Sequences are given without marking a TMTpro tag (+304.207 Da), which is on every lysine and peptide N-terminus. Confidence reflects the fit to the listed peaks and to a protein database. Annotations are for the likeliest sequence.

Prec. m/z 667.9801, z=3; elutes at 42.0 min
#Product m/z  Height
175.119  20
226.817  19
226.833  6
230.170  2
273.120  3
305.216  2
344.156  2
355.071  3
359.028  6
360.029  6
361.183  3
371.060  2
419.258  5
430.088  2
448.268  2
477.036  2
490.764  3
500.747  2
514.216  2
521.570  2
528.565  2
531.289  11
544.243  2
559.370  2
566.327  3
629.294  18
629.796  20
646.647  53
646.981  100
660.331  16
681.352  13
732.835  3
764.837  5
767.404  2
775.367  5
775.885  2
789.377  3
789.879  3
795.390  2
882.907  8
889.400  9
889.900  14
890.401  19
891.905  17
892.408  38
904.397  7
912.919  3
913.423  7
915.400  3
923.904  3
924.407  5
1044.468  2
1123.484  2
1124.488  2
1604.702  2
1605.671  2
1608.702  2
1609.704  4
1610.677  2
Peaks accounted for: 175.119 [y1 +R], 361.183 [y3 +AD], 531.289 [y5 +GL], 660.331 [y6 +E], 775.367 [y7 +D], 904.397 [y8 +E], 528.565 [y13(3+)], 419.258 [b1 +N], 566.327 [b2 +F], 681.352 [b3 +D], 795.390 [b4 +N], 764.837 [b10(2+)], 273.120 [y2-17], 344.156 [y3-17], 924.407 [b5-18], 767.404 [a4], 646.647 [prec-64(3+)], 305.216 [intact tag], 646.981 [prec-64(3+) 13C]
First choice: NFDNM[Oxidation]REDEGLADR
Assignment confidence: confident
Other possibilities: none
Error: +0.1 ppm; Bond coverage: 11 of 13; Precursor neutral mass: 2000.918 Da; Residues whose order the peaks leave open: M5-R6, A12-D13

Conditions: The digesting enzyme was trypsin. What were the spectra measured on? Orbitrap Fusion Lumos.